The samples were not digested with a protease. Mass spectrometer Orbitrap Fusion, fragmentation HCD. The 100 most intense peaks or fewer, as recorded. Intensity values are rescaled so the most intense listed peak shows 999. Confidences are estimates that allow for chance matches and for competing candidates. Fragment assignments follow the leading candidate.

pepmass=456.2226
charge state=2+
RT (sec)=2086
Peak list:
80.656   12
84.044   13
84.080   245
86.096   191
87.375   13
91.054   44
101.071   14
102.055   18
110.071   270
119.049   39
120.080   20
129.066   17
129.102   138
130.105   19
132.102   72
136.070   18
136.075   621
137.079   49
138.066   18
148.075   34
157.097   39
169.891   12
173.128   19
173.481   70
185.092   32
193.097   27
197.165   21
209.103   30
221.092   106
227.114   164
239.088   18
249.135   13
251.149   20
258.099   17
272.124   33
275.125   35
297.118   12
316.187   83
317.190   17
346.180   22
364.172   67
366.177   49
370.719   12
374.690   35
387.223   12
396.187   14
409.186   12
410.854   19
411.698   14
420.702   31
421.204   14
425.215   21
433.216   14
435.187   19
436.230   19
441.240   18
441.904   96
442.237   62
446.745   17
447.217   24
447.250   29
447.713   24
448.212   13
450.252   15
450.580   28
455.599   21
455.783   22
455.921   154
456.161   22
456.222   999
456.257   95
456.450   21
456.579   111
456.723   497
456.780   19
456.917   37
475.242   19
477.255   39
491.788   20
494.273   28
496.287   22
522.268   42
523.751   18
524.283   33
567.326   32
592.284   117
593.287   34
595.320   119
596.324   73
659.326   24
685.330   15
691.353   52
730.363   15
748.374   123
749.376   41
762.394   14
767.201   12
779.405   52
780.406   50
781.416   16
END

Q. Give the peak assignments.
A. 227.11 y2; 364.17 y3; 477.26 y4; 592.28 y5; 691.35 y6; 346.18 y6(2+); 748.37 y7; 374.69 y7(2+); 221.09 b2; 435.19 b4; 685.33 b6; 411.70 b7(2+); 209.10 y2-18; 730.36 y7-18; 193.10 a2; 447.22 precursor-18(2+); 447.71 precursor-17(2+); 456.22 precursor(2+); 129.10 internal GV-28; 157.10 internal GV; 251.15 internal LH; 272.12 internal GVD; 275.13 internal HH; 366.18 internal DLH; 86.10 immonium L/I; 110.07 immonium H; 136.08 immonium Y; 130.11 internal GV-28 M+1; 137.08 immonium Y M+1; 448.21 precursor-17(2+) M+1; 593.29 y5 M+1; 749.38 y7 M+1

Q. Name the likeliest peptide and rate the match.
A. YGVDLHHA - secure, 99%

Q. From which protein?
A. Band 4.1-like protein 1 (EPB41L1, Q9H4G0), residues 283 to 290 (shared; other genes: 2).